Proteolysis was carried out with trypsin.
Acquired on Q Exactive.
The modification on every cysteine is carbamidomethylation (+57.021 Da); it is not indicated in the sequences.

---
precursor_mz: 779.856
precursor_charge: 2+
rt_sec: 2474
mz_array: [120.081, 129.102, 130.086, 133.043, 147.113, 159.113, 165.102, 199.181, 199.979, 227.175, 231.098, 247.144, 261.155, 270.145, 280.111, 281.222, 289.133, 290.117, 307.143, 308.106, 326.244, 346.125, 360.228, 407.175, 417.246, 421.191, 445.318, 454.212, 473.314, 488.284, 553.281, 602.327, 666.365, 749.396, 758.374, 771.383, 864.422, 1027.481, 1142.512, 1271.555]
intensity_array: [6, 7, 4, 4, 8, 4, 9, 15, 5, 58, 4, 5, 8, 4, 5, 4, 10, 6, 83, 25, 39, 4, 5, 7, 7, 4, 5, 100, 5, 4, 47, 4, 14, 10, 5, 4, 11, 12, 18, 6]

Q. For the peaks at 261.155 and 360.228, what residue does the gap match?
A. Measured gap 99.073 versus residue mass 99.068: a match to valine (V).

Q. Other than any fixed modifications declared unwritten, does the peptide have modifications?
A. No modifications to list.

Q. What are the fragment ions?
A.
| m/z | ion |
|---|---|
| 120.081 | Imm-F |
| 129.102 | y1-H2O |
| 130.086 | y1-NH3 |
| 147.113 | y1 |
| 159.113 | a2 |
| 261.155 | y2 |
| 270.145 | b3-H2O |
| 360.228 | y3 |
| 417.246 | y4 |
| 488.284 | y5 |
| 602.327 | y6 |
| 749.396 | y7 |
| 864.422 | y8 |
| 1027.481 | y9 |
| 1142.512 | y10 |
| 1271.555 | y11 |

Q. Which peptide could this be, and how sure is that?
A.
- VSTEDYDFNAGVNK [almost certain]

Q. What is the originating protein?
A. HPF/RaiA family ribosome-associated protein (FUT82_00310, A0A0B7H088, Treponema phagedenis), residues 62 to 75; the same sequence is also encoded elsewhere (other genes: 1).

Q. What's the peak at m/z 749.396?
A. It is y7 at m/z 749.396: the last 7 residues (FNAGVNK), charge 1+.

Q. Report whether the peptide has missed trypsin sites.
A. None were missed.

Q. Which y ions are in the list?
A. y1, y2, y3, y4, y5, y6, y7, y8, y9, y10 and y11.